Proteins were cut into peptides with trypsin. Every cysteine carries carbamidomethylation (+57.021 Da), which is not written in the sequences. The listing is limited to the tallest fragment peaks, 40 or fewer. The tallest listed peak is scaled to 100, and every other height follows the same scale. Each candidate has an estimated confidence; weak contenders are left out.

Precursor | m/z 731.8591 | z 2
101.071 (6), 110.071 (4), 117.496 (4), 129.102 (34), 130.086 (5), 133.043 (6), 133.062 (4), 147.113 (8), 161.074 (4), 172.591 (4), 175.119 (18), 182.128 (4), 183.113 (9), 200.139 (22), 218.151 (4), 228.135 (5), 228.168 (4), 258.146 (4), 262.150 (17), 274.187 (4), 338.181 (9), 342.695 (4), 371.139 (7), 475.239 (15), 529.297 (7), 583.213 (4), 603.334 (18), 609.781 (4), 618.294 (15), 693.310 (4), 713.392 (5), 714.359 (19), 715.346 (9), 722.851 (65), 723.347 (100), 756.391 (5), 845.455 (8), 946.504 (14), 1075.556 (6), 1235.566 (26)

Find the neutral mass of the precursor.
Take the m/z, subtract 1.00728, multiply what remains by 2, and you get 1461.704 Da.

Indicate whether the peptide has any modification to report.
No, nothing to report.

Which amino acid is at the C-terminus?
Arginine, R.

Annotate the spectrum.
175.119 → y1 +R
338.181 → y2 +Y
475.239 → y3 +H
603.334 → y4 +K
845.455 → y6 +LE
946.504 → y7 +T
1075.556 → y8 +E
1235.566 → y9 +C
618.294 → y9++
228.135 → b2 +QV
714.359 → y5-H2O
715.346 → y5-NH3
609.781 → y9-NH3++
371.139 → b3-NH3
101.071 → a1
200.139 → a2
722.851 → precursor-H2O++
723.347 → precursor-NH3++
258.146 → int(EK)
110.071 → imm. H
133.043 → imm. C(cam)

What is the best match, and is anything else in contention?
QVCETLEKHYR (prob. 0.99)